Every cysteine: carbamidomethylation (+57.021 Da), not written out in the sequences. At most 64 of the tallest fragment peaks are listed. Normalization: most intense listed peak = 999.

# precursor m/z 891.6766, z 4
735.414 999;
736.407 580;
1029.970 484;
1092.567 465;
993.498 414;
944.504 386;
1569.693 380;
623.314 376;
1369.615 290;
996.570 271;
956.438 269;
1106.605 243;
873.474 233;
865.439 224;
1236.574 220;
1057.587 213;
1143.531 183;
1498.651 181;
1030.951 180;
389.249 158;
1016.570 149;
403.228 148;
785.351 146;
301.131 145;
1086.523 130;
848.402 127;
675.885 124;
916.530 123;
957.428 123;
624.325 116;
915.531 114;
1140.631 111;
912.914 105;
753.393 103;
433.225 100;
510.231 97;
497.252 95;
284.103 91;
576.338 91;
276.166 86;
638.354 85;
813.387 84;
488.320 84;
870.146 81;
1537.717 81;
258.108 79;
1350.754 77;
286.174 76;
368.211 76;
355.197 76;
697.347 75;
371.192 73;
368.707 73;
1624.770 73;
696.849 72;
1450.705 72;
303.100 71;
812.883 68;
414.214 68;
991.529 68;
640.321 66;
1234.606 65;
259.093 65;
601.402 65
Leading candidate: VHSDAILEQVWNIFSEASSSEQDQQPPSHVAK
Reliability: 99%
Other possibilities: -
Formula: C155H235N43O54
Calculated monoisotopic mass: 3562.6965 Da
Bonds covered: 19 of 31
Order not shown by the fragments: V1-A5, S20-E21, Q22-D23, P27-K32
Peaks accounted for: 258.108: internal EQ; 301.131: internal WN; 368.211: y7^2; 368.707: b7^2; 371.192: internal LEQ; 414.214: internal QVW; 433.225: b8^2; 497.252: b9^2; 510.231: b5; 623.314: b6; 638.354: y6; 696.849: b12^2; 697.347: b12^2 isotope; 735.414: y7; 736.407: b7; 753.393: b13^2; 812.883: y15^2; 813.387: y15^2 isotope; 848.402: y16^2; 865.439: b8; 912.914: y17^2; 956.438: y18^2; 991.529: y9; 993.498: b9; 1029.970: y19^2; 1086.523: y20^2; 1092.567: b10; 1143.531: y21^2; 1234.606: y11; 1236.574: y22^2; 1450.705: y13; 1537.717: y14; 1624.770: y15

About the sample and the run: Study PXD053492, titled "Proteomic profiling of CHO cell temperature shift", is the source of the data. The sample is from Cricetulus griseus. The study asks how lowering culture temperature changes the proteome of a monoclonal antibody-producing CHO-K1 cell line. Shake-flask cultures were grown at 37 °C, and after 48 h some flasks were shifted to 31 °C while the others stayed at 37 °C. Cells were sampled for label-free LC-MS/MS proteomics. Sample details: strain: CHO-K1 (monoclonal antibody producing); material: cells; medium: SFM-II; treatment: 37 °C (no shift). The digestion used trypsin. Data were collected with HCD fragmentation on Orbitrap Eclipse.